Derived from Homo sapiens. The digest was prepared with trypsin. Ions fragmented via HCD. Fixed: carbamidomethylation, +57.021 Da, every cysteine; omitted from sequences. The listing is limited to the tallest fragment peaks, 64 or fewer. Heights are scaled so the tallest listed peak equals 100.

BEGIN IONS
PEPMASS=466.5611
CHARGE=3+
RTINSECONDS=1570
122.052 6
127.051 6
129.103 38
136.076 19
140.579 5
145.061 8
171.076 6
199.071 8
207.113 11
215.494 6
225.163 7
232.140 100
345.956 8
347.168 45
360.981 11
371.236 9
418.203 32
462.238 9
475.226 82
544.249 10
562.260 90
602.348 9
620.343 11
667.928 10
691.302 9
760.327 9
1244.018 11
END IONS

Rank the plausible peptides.
KLAYSGSESGADGR (secure)

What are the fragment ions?
y2	232.140
y6	562.260
y5	475.226
y3	347.168
y4	418.203
imm(Y)	136.076
b6	620.343
y6-H2O	544.249
y7	691.302
y8-H2O	760.327
int SG	145.061
b2-NH3	225.163
int SG-H2O	127.051